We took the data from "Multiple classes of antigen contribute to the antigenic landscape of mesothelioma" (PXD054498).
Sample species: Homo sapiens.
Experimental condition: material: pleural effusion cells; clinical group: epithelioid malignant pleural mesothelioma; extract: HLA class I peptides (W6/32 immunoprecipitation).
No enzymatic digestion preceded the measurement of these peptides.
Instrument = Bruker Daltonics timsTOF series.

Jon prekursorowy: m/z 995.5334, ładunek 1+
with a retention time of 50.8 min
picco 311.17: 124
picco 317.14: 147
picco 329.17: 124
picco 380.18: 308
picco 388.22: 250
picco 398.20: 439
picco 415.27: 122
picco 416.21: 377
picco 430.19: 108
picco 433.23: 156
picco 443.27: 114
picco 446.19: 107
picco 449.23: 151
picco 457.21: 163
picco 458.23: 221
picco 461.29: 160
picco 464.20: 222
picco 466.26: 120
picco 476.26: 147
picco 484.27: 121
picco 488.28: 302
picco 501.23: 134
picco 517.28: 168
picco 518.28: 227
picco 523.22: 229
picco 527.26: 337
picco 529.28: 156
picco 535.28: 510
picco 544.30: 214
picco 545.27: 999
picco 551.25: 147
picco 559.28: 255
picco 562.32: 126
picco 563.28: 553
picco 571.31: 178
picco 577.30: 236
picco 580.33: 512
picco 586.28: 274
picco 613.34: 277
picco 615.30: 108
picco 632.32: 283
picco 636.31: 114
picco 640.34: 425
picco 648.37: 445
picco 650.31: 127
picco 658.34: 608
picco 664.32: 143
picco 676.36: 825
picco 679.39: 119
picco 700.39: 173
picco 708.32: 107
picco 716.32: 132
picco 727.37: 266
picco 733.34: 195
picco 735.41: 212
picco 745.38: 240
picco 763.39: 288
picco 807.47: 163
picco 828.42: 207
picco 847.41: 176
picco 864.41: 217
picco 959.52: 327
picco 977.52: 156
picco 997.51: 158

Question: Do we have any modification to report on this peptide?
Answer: No, there is none to report.

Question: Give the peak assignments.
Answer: 580.33 (y5), 679.39 (y6 +V), 807.47 (y8 +AG), 317.14 (b4), 416.21 (b5 +V), 563.28 (b6 +F), 676.36 (b7 +L), 763.39 (b8 +S), 864.41 (b9 +T), 562.32 (y5-18), 398.20 (b5-18), 545.27 (b6-18), 658.34 (b7-18), 745.38 (b8-18), 388.22 (a5), 535.28 (a6), 648.37 (a7), 977.52 (prec-18), 449.23 (internal-FLST)

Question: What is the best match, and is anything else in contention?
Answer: STAGVFLSTL
Chance of being right: 99%

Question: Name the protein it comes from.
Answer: Condensin complex subunit 2 (NCAPH, Q15003), residues 256 to 265.

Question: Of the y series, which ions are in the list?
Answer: y5, y6 and y8.

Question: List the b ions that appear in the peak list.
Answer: b4, b5, b6, b7, b8 and b9.